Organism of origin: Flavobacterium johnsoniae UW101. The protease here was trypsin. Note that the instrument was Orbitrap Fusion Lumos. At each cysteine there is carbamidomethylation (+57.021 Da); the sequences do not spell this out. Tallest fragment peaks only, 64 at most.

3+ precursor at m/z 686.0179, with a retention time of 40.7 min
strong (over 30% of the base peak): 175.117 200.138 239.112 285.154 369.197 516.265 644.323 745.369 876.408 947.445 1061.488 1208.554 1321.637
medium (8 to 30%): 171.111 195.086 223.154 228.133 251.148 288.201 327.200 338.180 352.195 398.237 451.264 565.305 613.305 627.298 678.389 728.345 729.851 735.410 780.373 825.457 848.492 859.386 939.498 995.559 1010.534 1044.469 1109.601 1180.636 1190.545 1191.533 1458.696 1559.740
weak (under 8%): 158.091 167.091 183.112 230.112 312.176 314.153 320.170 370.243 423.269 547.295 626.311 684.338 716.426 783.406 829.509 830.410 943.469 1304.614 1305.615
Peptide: GINLVTHLFNAMTQFGHR (0.99)
Modified residues: none
Monoisotopic mass: 2055.0472 Da
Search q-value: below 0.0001
Order taken from the database: G1-I2
Peak identities: 175.117 -> y1, 312.176 -> y2, 369.197 -> y3, 516.265 -> y4, 644.323 -> y5, 745.369 -> y6, 876.408 -> y7, 947.445 -> y8, 1061.488 -> y9, 1208.554 -> y10, 1321.637 -> y11, 1458.696 -> y12, 729.851 -> y12²⁺, 1559.740 -> y13, 780.373 -> y13²⁺, 943.469 -> y16²⁺, 171.111 -> b2, 285.154 -> b3, 398.237 -> b4, 735.410 -> b7, 848.492 -> b8, 995.559 -> b9, 1109.601 -> b10, 1180.636 -> b11, 158.091 -> y1-NH3, 627.298 -> y5-NH3, 314.153 -> y5-NH3²⁺, 728.345 -> y6-NH3, 859.386 -> y7-NH3, 1044.469 -> y9-NH3, 1190.545 -> y10-H2O, 1191.533 -> y10-NH3, 1304.614 -> y11-NH3, 370.243 -> a4, 167.091 -> int. GH-CO, 195.086 -> int. GH, 200.138 -> int. IN-CO, 223.154 -> int. HL-CO, 228.133 -> int. IN, 230.112 -> int. TQ, 239.112 -> int. TH, 251.148 -> int. HL, 320.170 -> int. VTH-H2O, 327.200 -> int. NLV, 338.180 -> int. VTH, 352.195 -> int. THL, 451.264 -> int. LVTH, 1305.615 -> y11-NH3+i